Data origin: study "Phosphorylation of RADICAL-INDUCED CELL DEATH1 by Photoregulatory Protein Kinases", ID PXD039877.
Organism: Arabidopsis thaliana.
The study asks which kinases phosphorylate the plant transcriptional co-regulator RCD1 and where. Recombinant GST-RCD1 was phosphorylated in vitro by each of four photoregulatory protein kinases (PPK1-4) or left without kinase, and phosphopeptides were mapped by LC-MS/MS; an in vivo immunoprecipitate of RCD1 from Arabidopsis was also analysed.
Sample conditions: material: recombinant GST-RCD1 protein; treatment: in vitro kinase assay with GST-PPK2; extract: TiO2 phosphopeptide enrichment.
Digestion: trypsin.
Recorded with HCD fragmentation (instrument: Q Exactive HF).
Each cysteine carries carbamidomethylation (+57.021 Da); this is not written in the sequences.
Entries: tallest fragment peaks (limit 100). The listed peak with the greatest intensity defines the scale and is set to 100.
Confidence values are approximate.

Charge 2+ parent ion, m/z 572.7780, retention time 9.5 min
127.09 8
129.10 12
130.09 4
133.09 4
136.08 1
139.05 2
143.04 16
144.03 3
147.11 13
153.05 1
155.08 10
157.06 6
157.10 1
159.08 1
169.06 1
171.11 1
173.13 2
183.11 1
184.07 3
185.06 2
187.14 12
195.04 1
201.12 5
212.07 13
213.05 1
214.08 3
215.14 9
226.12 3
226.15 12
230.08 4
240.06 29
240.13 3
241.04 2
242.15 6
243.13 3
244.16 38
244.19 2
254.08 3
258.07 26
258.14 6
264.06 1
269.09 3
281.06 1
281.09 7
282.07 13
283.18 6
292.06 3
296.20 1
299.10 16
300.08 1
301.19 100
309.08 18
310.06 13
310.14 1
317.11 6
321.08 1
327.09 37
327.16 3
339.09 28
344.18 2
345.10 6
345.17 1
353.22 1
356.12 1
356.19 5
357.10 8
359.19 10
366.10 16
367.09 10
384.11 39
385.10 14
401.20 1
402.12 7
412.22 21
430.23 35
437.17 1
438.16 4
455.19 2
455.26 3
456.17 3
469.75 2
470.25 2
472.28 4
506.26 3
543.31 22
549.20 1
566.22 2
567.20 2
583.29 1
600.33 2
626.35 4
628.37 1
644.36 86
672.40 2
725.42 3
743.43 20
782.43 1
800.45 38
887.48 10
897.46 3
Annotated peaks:
ion	m/z
internal GP-CO	127.09
y1-H2O+	129.10
y1-NH3+	130.09
b1+	144.03
y1+	147.11
internal GP	155.08
internal GV	157.10
internal VT-CO	173.13
internal VT-H2O	183.11
internal TL-CO	187.14
internal VT	201.12
internal TL	215.14
y2-H2O+	226.15
a2+	230.08
b2-H2O+	240.06
internal GVT-H2O	240.13
b2-NH3+	241.04
internal LE	243.13
y2+	244.16
b2+	258.07
internal GVT	258.14
y3-H2O+	283.18
y3+	301.19
a3+	317.11
b3-H2O+	327.09
internal TLE	344.18
b3+	345.10
internal SGVT	345.17
b4-H2O+	384.11
b4-NH3+	385.10
internal TLEG	401.20
b4+	402.12
y4-H2O+	412.22
y4+	430.23
y5+	543.31
y6-H2O+	626.35
y6+	644.36
y7-H2O+	725.42
y7+	743.43
y8-H2O+	782.43
y8+	800.45
y9+	887.48
Proposed sequence: (fo)-DNSGVTLEGPK - 90%
Modifications: formylation on the N-terminus
Calculated monoisotopic mass: 1143.5408 Da
Mass error: +0.6 ppm
Bonds covered: 10 of 10
Precursor neutral mass: 1143.541 Da